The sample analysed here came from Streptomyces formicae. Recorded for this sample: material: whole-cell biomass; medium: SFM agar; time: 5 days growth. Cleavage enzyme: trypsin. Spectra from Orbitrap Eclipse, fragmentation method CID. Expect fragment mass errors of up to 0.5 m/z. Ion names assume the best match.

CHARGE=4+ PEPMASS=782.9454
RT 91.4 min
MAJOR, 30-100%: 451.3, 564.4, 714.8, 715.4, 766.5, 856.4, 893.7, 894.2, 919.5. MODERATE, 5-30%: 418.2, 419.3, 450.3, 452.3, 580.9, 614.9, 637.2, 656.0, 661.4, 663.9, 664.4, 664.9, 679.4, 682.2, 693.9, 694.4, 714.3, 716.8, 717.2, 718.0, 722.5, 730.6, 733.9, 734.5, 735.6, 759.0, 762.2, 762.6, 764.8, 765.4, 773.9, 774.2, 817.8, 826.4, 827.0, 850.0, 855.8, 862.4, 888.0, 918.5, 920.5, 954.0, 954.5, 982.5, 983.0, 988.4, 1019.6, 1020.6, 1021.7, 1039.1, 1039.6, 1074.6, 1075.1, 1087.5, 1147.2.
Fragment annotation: {"y1": 451.3, "y2": 564.4, "b8++": 580.9, "y3-H2O": 661.4, "y3": 679.4, "b4-H2O": 715.4, "b11++": 762.6, "y4": 766.5, "b12++": 827.0, "b6 or b14++": 918.5, "y16-H2O++": 919.5, "b15++": 954.0, "b16++": 983.0, "a7": 1019.6, "b17++": 1039.6, "b18++": 1075.1}
Proposed peptide: [TMTpro]-FALPNAEILIHQPSAGLAGSASDIK[TMTpro] (prob. 99%)
Modifications: a TMTpro tag on the N-terminus and a TMTpro tag on K25
Error: -0.1 ppm
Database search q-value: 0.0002
From protein: ATP-dependent Clp protease proteolytic subunit (clpP, A0A291Q7J5)
Residues: 114-138
Precursor neutral mass: 3127.752 Da